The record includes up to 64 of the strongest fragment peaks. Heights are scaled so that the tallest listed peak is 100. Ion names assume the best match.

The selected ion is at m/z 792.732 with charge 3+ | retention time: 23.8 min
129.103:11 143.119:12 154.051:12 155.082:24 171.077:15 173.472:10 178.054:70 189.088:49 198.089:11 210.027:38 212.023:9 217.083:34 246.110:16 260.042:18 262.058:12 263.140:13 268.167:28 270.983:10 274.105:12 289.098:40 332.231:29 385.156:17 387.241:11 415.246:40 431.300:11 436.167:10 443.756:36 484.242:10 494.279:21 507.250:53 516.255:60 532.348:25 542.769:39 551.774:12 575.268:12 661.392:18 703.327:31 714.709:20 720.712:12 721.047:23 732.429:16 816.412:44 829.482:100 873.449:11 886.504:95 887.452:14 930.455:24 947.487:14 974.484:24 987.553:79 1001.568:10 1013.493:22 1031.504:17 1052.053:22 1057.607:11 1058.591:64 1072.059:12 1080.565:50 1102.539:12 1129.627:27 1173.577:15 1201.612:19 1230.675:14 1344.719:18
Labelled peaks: 332.231 y2; 431.300 y3; 532.348 y4; 661.392 y5; 732.429 y6; 829.482 y7; 415.246 y7²⁺; 886.504 y8; 443.756 y8²⁺; 987.553 y9; 494.279 y9²⁺; 1058.591 y10; 1129.627 y11; 1230.675 y12; 1344.719 y13; 873.449 y16²⁺; 1080.565 y20²⁺; 720.712 y20³⁺; 217.083 b2; 484.242 b5; 129.103 y1-H2O; 1072.059 y20-NH3²⁺; 189.088 a2; 155.082 internal PG; 268.167 internal PGL; 289.098 internal C(cam)Q; 436.167 internal FC(cam)Q; 575.268 internal PGLFC(cam); 703.327 internal PGLFC(cam)Q; 721.047 y20³⁺ M+1
Peptide call: SEPGLFC(cam)QINTAATGPAETVK(cam)K
P(correct): 70%
Precursor neutral mass: 2375.174 Da

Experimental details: Taxon: Candidatus Kuenenia stuttgartensis. Recorded for this sample: run type: fraction series; strain: CSTR1; material: cell extract; extract: size exclusion fraction F17 (0.5 mL); fraction: F17. Enzyme used for proteolysis: trypsin. Instrument: Orbitrap Fusion, HCD.